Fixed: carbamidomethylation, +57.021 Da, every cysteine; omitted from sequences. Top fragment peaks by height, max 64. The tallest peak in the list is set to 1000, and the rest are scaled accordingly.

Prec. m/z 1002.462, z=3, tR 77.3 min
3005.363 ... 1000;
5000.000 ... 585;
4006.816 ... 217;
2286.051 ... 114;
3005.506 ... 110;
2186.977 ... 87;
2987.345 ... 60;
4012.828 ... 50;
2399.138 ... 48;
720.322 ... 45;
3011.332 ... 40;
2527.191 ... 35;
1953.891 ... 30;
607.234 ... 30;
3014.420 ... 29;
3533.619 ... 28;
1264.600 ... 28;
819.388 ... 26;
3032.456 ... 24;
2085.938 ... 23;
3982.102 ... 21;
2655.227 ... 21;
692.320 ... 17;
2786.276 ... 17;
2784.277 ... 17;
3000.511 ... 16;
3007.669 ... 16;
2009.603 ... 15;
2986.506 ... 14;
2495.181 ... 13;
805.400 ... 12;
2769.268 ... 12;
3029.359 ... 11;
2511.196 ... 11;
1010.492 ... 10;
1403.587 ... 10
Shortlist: {"GYEEQIVTMTEHLASMNEHITSQNDK": "90%"}
Modified residues: none | Share of listed intensity explained: 51% | Bond coverage: 7 of 25 | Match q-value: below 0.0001 | Source protein: Protein phosphatase 1 regulatory subunit 21 C-terminal domain-containing protein (XAT740_LOCUS24524, A0A814XKV5) | Position in protein: 48-73 | Precursor neutral mass: 3004.364 Da | Order not shown by the fragments: G1-E4, M9-H19, T21-K26
Peak annotations:
| m/z | ion |
|---|---|
| 3005.363 | precursor |
| 2286.051 | y20 |
| 2186.977 | y19 |
| 2399.138 | y21 |
| 720.322 | b6 |
| 2527.191 | y22 |
| 607.234 | b5 |
| 819.388 | b7 |
| 2085.938 | y18 |
| 692.320 | y6 |
| 805.400 | y7 |

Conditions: The sample is from Adineta vaga. Sample conditions: material: whole animal soluble protein extract. Digest: trypsin. Spectrometer: timsTOF Pro.